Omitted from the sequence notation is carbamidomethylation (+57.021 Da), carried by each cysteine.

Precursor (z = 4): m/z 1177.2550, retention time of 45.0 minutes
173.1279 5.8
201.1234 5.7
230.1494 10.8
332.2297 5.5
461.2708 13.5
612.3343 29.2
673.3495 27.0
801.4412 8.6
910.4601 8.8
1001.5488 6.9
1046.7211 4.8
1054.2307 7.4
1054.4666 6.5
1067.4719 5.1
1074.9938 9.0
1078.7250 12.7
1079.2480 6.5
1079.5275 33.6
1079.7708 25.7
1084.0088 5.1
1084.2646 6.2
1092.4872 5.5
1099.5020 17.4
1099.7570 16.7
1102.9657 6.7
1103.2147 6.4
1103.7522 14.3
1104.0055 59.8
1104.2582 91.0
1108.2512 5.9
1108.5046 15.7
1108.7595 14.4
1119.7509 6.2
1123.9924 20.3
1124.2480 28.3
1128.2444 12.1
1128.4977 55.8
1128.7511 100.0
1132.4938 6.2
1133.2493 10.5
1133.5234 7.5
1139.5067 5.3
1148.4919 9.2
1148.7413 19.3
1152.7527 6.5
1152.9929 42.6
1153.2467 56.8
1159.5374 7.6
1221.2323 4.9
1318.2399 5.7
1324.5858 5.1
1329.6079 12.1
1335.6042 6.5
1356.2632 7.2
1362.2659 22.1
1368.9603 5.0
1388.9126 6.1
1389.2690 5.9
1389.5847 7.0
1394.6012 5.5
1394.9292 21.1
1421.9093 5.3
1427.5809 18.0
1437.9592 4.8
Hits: unidentified
Measured neutral mass: 4704.991 Da

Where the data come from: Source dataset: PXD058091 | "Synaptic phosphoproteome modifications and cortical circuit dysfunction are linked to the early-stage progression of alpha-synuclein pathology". Source organism: Mus musculus. Conditions of this sample: strain: C57; material: sensorimotor cortex homogenate; treatment: alpha-synuclein preformed fibrils; time: 3 months post-injection; extract: phosphopeptide enrichment (PolyMAC). Enzyme: trypsin. Mass spectrometer Orbitrap Fusion Lumos, fragmentation HCD.